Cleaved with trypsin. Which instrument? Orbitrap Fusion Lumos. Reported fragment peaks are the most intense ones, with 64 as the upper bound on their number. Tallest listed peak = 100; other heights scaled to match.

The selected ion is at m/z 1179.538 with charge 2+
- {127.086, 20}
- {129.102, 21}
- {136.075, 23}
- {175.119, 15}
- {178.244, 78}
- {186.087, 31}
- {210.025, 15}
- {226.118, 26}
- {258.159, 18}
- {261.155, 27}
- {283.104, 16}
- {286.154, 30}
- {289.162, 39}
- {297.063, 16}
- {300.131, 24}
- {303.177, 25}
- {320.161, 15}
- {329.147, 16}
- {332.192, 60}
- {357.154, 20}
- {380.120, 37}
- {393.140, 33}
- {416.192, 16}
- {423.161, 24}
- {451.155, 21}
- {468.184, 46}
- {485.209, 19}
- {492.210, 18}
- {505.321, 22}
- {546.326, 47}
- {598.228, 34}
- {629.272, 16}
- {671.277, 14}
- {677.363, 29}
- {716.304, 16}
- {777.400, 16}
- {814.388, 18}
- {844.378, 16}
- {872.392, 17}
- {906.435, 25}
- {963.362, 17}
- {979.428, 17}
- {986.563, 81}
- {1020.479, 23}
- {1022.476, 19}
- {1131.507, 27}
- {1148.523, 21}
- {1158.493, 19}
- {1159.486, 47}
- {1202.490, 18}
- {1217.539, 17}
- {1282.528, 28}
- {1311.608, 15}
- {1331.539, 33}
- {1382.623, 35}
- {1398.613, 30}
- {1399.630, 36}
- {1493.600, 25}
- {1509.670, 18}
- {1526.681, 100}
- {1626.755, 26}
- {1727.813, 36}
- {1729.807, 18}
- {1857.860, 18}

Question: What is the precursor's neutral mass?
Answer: In daltons, 2357.061, from (m/z − 1.00728) × 2.

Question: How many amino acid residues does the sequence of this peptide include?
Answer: 23 residues.

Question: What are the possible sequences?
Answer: NANGGAFTVGASYQNNDMTIANK, confident

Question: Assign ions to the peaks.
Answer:
129.102	y1-H2O
136.075	imm Y
186.087	b2
261.155	y2
283.104	b3-NH3
300.131	b3
320.161	internal-AFT
332.192	y3
357.154	b4
468.184	b6-NH3
485.209	b6
546.326	y5
677.363	y6
716.304	b8-NH3
814.388	b9-H2O
872.392	b10-NH3
906.435	y8
1020.479	y9
1131.507	y10-NH3
1148.523	y10
1311.608	y11
1398.613	y12
1509.670	y14-NH3
1526.681	y14